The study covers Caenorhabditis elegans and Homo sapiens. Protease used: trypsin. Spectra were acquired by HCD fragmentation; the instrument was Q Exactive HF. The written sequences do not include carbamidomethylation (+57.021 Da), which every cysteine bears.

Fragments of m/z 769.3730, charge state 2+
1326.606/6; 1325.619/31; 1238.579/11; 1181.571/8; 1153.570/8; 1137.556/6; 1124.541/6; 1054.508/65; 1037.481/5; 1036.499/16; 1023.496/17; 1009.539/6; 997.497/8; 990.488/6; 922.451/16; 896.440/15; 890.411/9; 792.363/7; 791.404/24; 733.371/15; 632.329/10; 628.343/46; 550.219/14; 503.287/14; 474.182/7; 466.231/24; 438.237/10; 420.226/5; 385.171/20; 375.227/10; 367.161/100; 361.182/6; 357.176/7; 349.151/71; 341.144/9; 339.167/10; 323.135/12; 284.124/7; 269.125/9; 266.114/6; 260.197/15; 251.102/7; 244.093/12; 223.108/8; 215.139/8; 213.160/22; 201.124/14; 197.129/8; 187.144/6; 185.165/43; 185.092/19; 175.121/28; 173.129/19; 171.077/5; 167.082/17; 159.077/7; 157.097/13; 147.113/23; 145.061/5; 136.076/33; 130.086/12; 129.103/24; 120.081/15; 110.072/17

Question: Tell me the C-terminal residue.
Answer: Lysine, K.

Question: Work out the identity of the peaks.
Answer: y1+ +K 147.113, y2+ +L 260.197, y3+ +D 375.227, y4+ +Q 503.287, y5+ +E 632.329, y6+ +T 733.371, y7+ +Y 896.440, y8+ +T 997.497, y9+ +G 1054.508, y10+ +V 1153.570, b3+ +[Gln->pyro-Glu]-QAT 284.124, b4+ +T 385.171, y1-H2O+ 129.103, y1-NH3+ 130.086, y9-H2O+ 1036.499, y9-NH3+ 1037.481, b3-H2O+ 266.114, b4-H2O+ 367.161, b5-H2O+ 466.231, a4+ 357.176, internal-TEQD 474.182, imm Y 136.076

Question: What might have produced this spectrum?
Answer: [Gln->pyro-Glu]-QATTVGTYTEQDLK
P(correct): 99%